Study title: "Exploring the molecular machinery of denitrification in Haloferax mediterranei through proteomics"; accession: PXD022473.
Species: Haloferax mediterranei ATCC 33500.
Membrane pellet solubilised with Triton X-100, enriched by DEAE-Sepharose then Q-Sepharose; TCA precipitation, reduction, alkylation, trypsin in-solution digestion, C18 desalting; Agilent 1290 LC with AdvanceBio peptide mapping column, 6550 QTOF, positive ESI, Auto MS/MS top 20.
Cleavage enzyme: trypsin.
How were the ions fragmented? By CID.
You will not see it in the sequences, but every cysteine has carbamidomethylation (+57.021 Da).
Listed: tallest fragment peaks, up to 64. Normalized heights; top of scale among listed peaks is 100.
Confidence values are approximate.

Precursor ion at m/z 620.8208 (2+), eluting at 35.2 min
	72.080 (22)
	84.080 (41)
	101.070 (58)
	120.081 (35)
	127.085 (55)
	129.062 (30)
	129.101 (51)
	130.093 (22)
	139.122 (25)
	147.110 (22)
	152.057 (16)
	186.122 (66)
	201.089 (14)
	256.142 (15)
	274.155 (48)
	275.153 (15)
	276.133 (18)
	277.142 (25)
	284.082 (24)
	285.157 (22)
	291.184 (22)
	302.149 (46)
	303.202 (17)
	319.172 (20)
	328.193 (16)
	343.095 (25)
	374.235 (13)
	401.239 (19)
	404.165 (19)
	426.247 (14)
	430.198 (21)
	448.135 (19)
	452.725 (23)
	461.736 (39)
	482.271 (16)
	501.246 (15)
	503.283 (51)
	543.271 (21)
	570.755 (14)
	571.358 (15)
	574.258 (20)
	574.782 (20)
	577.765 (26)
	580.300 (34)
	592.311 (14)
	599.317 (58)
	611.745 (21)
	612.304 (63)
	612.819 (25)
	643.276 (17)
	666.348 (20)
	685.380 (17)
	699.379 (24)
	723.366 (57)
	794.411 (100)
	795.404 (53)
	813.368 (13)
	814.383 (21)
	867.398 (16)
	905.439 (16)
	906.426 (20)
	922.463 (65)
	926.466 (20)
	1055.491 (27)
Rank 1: GKEIAVSMYDK, probability 0.99
Chemical formula: C54H89N13O18S
Monoisotopic mass: 1239.6169 Da
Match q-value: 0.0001
From protein: ABC transporter (HFX_1477, I3R4M5)
Protein positions: 241-251
Species: Haloferax mediterranei
Neutral mass: 1239.627 Da
Fragment annotation: 186.12 is b2; 612.30 is parent-NH3²⁺; 129.10 is y1-H2O; 84.08 is immonium K-NH3; 1055.49 is y9; 72.08 is immonium V; 147.11 is y1; 926.47 is y8; 685.38 is b7; 643.28 is y5; 592.31 is y10²⁺; 813.37 is y7